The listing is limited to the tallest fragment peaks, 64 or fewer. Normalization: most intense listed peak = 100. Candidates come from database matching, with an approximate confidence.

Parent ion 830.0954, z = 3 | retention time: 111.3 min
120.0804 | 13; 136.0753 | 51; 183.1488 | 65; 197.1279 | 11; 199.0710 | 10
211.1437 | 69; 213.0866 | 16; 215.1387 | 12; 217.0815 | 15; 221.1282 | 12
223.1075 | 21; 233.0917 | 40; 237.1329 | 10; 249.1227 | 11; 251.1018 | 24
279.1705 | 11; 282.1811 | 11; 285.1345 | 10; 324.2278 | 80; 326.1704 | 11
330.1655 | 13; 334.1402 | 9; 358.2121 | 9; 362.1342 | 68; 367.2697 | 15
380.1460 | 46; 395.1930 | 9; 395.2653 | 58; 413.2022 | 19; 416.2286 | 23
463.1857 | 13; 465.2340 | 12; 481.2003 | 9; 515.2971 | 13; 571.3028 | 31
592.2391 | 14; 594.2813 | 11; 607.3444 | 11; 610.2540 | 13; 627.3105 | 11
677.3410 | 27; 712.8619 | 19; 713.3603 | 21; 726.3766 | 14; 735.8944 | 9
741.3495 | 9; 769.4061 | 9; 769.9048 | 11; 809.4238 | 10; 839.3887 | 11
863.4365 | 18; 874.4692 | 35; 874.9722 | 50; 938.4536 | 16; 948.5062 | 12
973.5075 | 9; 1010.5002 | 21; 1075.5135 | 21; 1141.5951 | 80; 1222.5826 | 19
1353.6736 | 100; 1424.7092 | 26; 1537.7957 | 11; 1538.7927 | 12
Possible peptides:
#1 YSEITFPILAPDPATNKDVHFL 0.99
Modified residues: none | Formula: C117H174N26O34 | Precursor error: -1.7 ppm | Matched intensity: 82% | Backbone bonds with an ion: 12 of 21 | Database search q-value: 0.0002 | Measured neutral mass: 2487.264 Da
Fragment annotation: 120.08 -> F immonium, 136.08 -> Y immonium, 183.15 -> int PI-CO, 197.13 -> int IT-H2O, 199.07 -> int SE-H2O, 211.14 -> int PI, 213.09 -> int PD, 215.14 -> int IT, 217.08 -> int SE, 221.13 -> int TF-CO, 223.11 -> a2, 233.09 -> b2-H2O, 237.13 -> int VH, 249.12 -> int TF, 251.10 -> b2, 279.17 -> y2, 282.18 -> int LAP, 285.13 -> int HF, 324.23 -> int PIL, 330.17 -> int SEI, 358.21 -> int FPI, 362.13 -> b3-H2O, 380.15 -> b3, 395.27 -> int PILA, 416.23 -> y3, 515.30 -> y4, 571.30 -> y10++, 594.28 -> b5, 607.34 -> int PILAPD, 627.31 -> int PATNKD, 677.34 -> y12++, 712.86 -> y13++, 713.36 -> y13++ isotope, 741.35 -> b6, 769.41 -> y14++, 769.90 -> y14++ isotope, 874.47 -> y16++, 874.97 -> y16++ isotope, 973.51 -> y8, 1141.60 -> y10, 1353.67 -> y12, 1424.71 -> y13, 1537.80 -> y14, 1538.79 -> y14 isotope

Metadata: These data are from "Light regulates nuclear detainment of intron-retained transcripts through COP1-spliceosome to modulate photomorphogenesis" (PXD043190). The sample material stems from Arabidopsis thaliana. Recorded for this sample: genotype: DCS2 overexpression (YFP tag); treatment: immunoprecipitation bait DCS2 (YFP tag). Digestion: trypsin. Fragment spectra were generated by HCD and measured on Orbitrap Fusion.